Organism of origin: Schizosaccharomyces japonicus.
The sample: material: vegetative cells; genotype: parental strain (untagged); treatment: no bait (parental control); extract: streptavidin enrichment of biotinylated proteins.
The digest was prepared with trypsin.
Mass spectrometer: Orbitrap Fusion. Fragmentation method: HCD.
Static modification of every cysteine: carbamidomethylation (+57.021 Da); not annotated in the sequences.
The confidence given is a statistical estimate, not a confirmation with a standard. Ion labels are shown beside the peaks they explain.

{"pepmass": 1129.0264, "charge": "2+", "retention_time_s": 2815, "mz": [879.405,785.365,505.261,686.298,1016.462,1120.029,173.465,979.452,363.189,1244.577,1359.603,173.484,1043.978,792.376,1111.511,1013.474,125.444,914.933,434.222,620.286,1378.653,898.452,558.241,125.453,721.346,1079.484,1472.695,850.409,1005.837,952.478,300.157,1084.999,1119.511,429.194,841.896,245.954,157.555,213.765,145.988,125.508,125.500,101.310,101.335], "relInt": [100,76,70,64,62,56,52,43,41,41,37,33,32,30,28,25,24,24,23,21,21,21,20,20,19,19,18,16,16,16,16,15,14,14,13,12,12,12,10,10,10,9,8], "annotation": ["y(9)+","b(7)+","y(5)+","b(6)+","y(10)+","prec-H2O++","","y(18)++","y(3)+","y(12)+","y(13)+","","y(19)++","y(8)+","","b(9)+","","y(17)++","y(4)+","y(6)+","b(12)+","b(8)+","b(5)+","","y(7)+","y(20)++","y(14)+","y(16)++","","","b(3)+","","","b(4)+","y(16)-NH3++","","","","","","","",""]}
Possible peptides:
- VAEEEQVLDN(+0.98)LHSATDAASEK (95%)
Error: -0.5 ppm | Share of listed intensity explained: 75% | Bonds covered: 17 of 20 | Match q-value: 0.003 | From protein: Reticulon-like protein (rtn1, B6JZ25) | Residues the ladder does not order: N10-L11, S19-K21